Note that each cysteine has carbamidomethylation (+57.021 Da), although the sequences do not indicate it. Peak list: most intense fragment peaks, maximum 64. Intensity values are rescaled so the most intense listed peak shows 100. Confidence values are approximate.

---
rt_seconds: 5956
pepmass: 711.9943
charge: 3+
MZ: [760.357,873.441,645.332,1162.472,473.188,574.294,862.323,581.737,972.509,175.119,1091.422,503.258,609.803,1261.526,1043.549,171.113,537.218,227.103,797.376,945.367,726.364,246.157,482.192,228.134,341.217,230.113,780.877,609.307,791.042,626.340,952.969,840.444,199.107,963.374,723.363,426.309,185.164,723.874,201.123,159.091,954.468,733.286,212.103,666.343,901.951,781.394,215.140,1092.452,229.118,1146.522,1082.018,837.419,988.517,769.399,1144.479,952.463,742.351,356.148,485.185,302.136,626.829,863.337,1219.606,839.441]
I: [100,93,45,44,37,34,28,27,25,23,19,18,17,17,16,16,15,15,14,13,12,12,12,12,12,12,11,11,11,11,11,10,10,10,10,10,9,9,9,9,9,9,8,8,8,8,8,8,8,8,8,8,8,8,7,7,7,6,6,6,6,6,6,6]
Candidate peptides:
  MPPYDEETQAVIDAAQEAR	98%
Calculated mass: 2132.9684 Da; Precursor error: -3.5 ppm; Matched intensity: 53%; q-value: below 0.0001
Marked peaks: internal AV (171.113) | y1 (175.119) | internal ID-CO (201.123) | internal TQ-H2O (212.103) | internal ID (229.118) | internal TQ (230.113) | y2 (246.157) | y4 (503.258) | y5 (574.294) | y6 (645.332) | b6 (733.286) | y7-H2O (742.351) | y7 (760.357) | b7 (862.323) | y8 (873.441) | b8-H2O (945.367) | b8 (963.374) | y9 (972.509) | y10 (1043.549) | b10 (1162.472)

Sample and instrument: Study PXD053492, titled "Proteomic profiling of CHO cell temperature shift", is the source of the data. The origin of the sample is Cricetulus griseus. The sample: strain: CHO-K1 (monoclonal antibody producing); material: cells; medium: SFM-II; treatment: 37 °C (no shift). Proteins were subjected to digestion with trypsin. Which instrument and fragmentation? Orbitrap Eclipse and HCD.